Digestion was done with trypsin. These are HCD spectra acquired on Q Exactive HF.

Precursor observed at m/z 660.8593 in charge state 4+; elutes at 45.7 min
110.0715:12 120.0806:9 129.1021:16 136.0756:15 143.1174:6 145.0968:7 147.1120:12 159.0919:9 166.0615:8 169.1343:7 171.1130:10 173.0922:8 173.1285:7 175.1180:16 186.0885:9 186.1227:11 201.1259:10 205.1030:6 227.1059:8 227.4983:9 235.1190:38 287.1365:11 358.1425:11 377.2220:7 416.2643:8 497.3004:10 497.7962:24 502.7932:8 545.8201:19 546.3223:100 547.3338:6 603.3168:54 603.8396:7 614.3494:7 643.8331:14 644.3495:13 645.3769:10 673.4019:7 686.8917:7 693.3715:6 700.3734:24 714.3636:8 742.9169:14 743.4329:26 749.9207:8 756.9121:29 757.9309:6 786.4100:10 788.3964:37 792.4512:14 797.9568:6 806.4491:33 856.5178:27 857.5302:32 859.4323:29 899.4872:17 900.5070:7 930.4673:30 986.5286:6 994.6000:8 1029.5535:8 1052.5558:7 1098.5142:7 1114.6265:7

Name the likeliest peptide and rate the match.
TANLKEEISKGDILVVAAGQPEMVK [0.99]

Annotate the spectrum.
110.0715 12 unknown
120.0806 9 unknown
129.1021 16 y1-18
136.0756 15 unknown
143.1174 6 unknown
145.0968 7 a2
147.1120 12 y1
159.0919 9 unknown
166.0615 8 unknown
169.1343 7 unknown
171.1130 10 unknown
173.0922 8 b2
173.1285 7 unknown
175.1180 16 unknown
186.0885 9 unknown
186.1227 11 unknown
201.1259 10 unknown
205.1030 6 unknown
227.1059 8 unknown
227.4983 9 unknown
235.1190 38 unknown
287.1365 11 b3
358.1425 11 int. PEM
377.2220 7 y3
416.2643 8 unknown
497.3004 10 unknown
497.7962 24 unknown
502.7932 8 unknown
545.8201 19 unknown
546.3223 100 unknown
547.3338 6 unknown
603.3168 54 y5
603.8396 7 unknown
614.3494 7 unknown
643.8331 14 b12^2+
644.3495 13 unknown
645.3769 10 unknown
673.4019 7 unknown
686.8917 7 unknown
693.3715 6 unknown
700.3734 24 b13^2+
714.3636 8 unknown
742.9169 14 unknown
743.4329 26 unknown
749.9207 8 unknown
756.9121 29 b14^2+
757.9309 6 unknown
786.4100 10 b7
788.3964 37 y7
792.4512 14 unknown
797.9568 6 unknown
806.4491 33 b15^2+
856.5178 27 unknown
857.5302 32 unknown
859.4323 29 y8
899.4872 17 b8
900.5070 7 unknown
930.4673 30 y9
986.5286 6 b9
994.6000 8 unknown
1029.5535 8 y10
1052.5558 7 unknown
1098.5142 7 unknown
1114.6265 7 b10

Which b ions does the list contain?
b2, b3, b7, b8, b9, b10, b12, b13, b14 and b15.

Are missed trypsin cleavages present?
2 (after K5 and K10).

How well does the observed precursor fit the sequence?
Taking 660.8624 as the calculated m/z, the error equals -4.7 ppm.